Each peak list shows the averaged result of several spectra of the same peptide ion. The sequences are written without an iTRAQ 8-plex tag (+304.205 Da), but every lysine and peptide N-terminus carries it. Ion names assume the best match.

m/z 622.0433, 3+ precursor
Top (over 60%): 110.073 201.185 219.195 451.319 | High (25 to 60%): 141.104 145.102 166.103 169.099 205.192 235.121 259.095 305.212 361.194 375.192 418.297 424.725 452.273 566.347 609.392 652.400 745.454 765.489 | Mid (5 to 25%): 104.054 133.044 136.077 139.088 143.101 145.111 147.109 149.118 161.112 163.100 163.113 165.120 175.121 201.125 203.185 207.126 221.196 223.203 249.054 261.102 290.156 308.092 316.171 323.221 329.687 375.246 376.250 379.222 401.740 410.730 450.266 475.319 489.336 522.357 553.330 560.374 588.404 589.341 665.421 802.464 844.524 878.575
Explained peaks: y1 +K at 451.319, y2 +N[+0.9840] at 566.347, y3 +V at 665.421, y4 +H at 802.464, y4 2+ at 401.740, y5 2+ +P at 450.266, b2 +FT at 553.330, b3 +V at 652.400, b4 +L at 765.489, b5 +I at 878.575, imm H at 110.073, cleaved tag at 305.212
Assignment: FTVLISPHVN[+0.9840]K, probability 99%
PTMs: deamidation on N10
Chemical formula: C73[13C]14H142N20[15N]2O22
Calculated monoisotopic mass: 1863.1079 Da
Source protein: Small ribosomal subunit protein uS10 (rpsJ, P0A7R5)
Species: Escherichia coli

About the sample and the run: Species sampled: Escherichia coli. Frag. method: HCD.